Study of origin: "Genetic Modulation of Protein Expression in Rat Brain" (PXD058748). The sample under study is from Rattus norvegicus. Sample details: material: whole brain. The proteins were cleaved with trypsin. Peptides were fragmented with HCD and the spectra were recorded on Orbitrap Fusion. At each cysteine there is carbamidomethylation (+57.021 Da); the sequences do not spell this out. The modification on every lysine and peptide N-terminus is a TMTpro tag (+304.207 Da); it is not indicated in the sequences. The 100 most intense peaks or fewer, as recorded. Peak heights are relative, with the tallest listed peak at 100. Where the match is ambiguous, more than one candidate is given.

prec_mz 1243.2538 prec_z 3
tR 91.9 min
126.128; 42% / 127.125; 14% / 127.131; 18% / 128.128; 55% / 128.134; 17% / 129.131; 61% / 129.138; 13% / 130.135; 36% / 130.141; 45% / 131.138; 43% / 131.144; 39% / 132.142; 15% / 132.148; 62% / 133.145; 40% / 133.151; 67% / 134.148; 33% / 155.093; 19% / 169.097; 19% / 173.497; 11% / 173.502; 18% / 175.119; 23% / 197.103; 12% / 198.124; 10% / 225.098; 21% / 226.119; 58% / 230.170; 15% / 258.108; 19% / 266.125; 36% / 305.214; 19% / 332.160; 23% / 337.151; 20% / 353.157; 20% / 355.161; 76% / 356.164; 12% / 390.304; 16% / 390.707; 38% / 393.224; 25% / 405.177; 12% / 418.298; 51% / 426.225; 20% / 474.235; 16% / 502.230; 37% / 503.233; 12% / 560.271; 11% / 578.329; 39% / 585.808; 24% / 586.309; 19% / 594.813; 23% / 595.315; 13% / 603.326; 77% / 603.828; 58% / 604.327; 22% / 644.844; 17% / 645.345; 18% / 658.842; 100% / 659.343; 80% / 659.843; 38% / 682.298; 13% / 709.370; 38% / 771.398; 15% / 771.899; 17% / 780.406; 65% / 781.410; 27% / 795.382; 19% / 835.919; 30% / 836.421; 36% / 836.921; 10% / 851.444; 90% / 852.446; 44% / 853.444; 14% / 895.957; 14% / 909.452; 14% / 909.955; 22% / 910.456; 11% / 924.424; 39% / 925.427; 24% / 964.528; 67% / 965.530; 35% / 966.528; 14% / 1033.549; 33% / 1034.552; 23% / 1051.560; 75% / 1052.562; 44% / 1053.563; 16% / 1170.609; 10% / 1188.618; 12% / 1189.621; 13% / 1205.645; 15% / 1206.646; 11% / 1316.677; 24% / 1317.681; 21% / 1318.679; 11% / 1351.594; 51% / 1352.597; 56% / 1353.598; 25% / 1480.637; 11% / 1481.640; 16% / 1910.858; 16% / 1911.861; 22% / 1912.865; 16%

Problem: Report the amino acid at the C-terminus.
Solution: Arginine [R].

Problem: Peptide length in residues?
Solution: 29 residues.

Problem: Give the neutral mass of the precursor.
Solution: M = (m/z − 1.00728) × 3 = 3726.740 Da.

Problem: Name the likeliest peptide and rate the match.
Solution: LCMAALSHQPQEFPAYVEPTNDEICEAFR - 0.99

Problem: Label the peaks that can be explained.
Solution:
126.13,reporter
127.13,reporter
127.13,reporter
128.13,reporter
128.13,reporter
129.13,reporter
129.14,reporter
130.14,reporter
130.14,reporter
131.14,reporter
131.14,reporter
132.14,reporter
132.15,reporter
133.15,reporter
133.15,reporter
134.15,reporter
169.10,internal-PA
175.12,y1
197.10,internal-SH-CO
198.12,internal-QP-CO
225.10,internal-SH
226.12,internal-QP
258.11,internal-QE
266.13,internal-HQ
305.21,tag ion
332.16,internal-PAY
337.15,internal-PQE-H2O
353.16,internal-SHQ
355.16,internal-PQE
356.16,internal-PQE isotope
390.30,a1
393.22,y3
405.18,internal-QEF
418.30,b1
502.23,internal-PQEF
503.23,internal-PQEF isotope
560.27,internal-PAYVE
578.33,b2
585.81,b8-H2O++
586.31,b8-H2O++ isotope
594.81,b8++
595.32,b8++ isotope
658.84,b9++
659.34,b9++ isotope
659.84,b9++ 2nd isotope
682.30,y5
709.37,b3
771.40,b11++
771.90,b11++ isotope
780.41,b4
781.41,b4 isotope
795.38,y6
835.92,b12++
836.42,b12++ isotope
836.92,b12++ 2nd isotope
851.44,b5
852.45,b5 isotope
853.44,b5 2nd isotope
909.45,b13++
909.96,b13++ isotope
910.46,b13++ 2nd isotope
924.42,y7
925.43,y7 isotope
964.53,b6
965.53,b6 isotope
966.53,b6 2nd isotope
1033.55,b7-H2O
1034.55,b7-H2O isotope
1051.56,b7
1052.56,b7 isotope
1053.56,b7 2nd isotope
1170.61,b8-H2O
1188.62,b8
1189.62,b8 isotope
1316.68,b9
1317.68,b9 isotope
1318.68,b9 2nd isotope
1351.59,y11
1352.60,y11 isotope
1353.60,y11 2nd isotope
1480.64,y12
1481.64,y12 isotope
1910.86,y16
1911.86,y16 isotope
1912.87,y16 2nd isotope